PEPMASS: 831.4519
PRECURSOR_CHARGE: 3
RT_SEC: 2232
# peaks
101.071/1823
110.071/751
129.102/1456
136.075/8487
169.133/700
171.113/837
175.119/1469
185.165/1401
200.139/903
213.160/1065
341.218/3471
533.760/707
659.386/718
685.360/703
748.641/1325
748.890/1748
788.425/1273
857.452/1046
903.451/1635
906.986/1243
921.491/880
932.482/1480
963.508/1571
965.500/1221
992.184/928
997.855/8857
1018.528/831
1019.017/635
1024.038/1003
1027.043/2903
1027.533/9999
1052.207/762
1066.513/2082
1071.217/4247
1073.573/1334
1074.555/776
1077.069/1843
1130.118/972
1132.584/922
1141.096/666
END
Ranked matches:
1) VLQVPDIDVLKDMGHGVLMERK [weak]
Measured neutral mass: 2491.334 Da
Assigned peaks:
101.071: immonium Q
110.071: immonium H
129.102: y1-18
185.165: a2
213.160: b2
341.218: b3
659.386: b12-18^2
748.890: y13-17^2
1018.528: y18-17^2
1027.043: y18^2

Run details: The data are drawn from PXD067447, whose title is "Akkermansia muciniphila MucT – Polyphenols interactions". The origin of the sample is Akkermansia muciniphila ATCC BAA-835. Experimental condition: strain: MucT (ATCC BAA-835); material: cells; medium: basal medium; treatment: vehicle control; time: 21 h. The proteins had been digested by trypsin. Instrument: Orbitrap Exploris 480, HCD.